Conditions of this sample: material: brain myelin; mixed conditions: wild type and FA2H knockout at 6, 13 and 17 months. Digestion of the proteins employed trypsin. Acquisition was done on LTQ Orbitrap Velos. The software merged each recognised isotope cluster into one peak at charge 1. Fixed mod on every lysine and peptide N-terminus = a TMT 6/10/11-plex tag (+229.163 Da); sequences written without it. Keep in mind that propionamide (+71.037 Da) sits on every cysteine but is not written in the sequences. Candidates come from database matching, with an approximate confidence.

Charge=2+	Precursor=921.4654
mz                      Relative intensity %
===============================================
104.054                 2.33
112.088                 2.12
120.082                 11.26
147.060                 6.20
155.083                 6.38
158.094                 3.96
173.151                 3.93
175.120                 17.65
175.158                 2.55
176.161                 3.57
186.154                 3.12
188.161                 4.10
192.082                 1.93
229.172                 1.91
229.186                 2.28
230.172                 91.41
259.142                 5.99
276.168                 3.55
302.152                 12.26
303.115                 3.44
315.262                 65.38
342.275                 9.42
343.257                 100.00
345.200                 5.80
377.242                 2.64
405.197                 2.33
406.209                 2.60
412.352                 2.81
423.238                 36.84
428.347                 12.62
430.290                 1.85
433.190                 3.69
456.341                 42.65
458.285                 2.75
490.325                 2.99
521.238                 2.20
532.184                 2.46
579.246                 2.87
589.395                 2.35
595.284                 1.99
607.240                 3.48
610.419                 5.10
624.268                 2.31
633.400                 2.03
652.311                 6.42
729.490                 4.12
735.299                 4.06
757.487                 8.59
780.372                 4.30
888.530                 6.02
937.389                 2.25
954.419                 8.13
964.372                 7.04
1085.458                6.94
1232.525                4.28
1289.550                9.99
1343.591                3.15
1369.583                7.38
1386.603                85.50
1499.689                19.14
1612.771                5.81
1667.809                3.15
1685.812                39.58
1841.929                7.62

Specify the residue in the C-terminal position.
R (arginine).

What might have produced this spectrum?
* IIPGFMCQGGDFTR | high

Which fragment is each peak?
  104.054 imm(M)
  112.088 imm(R-NH3)
  120.082 imm(F)
  155.083 int. PG
  158.094 y1-NH3
  175.120 y1
  230.172 cleaved tag
  259.142 y2-NH3
  276.168 y2
  302.152 int. PGF
  303.115 int. CQ
  315.262 a1
  343.257 b1
  406.209 y3-NH3
  423.238 y3
  428.347 a2
  456.341 b2
  521.238 y4-NH3
  595.284 y5
  607.240 int. PGFMC
  610.419 b4
  652.311 y6
  729.490 a5
  735.299 int. PGFMCQ
  757.487 b5
  780.372 y7
  888.530 b6
  937.389 y8-NH3
  954.419 y8
  1085.458 y9
  1232.525 y10
  1289.550 y11
  1369.583 y12-NH3
  1386.603 y12
  1499.689 y13
  1841.929 prec